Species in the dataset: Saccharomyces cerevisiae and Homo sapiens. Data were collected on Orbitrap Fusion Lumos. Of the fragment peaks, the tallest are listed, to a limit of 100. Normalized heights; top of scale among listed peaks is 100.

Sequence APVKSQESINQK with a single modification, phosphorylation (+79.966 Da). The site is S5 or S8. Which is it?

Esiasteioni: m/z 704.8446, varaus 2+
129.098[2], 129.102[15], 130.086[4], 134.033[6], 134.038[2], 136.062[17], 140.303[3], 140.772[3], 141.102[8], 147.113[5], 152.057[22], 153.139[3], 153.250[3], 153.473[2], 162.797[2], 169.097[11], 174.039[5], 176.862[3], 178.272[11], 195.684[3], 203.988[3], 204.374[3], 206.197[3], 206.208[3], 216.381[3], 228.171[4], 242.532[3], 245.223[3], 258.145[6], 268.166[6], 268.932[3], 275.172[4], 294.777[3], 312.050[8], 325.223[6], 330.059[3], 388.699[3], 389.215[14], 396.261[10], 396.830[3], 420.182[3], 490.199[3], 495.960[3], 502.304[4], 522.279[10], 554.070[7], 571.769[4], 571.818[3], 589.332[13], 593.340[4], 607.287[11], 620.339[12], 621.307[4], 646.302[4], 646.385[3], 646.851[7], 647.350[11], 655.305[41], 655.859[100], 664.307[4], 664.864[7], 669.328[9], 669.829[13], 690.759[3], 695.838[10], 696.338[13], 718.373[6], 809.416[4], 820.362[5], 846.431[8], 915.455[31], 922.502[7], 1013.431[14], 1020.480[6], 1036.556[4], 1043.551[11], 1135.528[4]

The answer is S5, corresponding to APVKS(+79.97)QESINQK. y(5) at 589.332, y(6) at 718.373 and y(7) at 846.431 will fit S5 but will not fit S8.

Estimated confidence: 0.99
What each peak is:
ion	m/z
parent-H3PO4^2+	655.859
y(8)-H3PO4	915.455
y(1)-H2O	129.102
y(3)	389.215
y(8)	1013.431
parent-NH3^2+	696.338
y(5)	589.332
y(11)^2+ iso1	669.829
y(11)-H3PO4^2+	620.339
b(2)	169.097
y(9)-H3PO4	1043.551
y(9)-H3PO4^2+	522.279
parent-H2O^2+	695.838
b(4)	396.261
y(11)^2+	669.328
a(2)	141.102
y(7)	846.431
b(9)-H3PO4	922.502
b(3)	268.166
y(2)-NH3	258.145
b(9)	1020.480
y(6)	718.373
internal PVK	325.223
y(1)	147.113
b(7)	820.362
b(8)-H3PO4	809.416
b(6)-H3PO4	593.340
y(2)	275.172
y(1)-NH3	130.086
y(4)	502.304
internal VK	228.171
y(10)-H3PO4^2+	571.818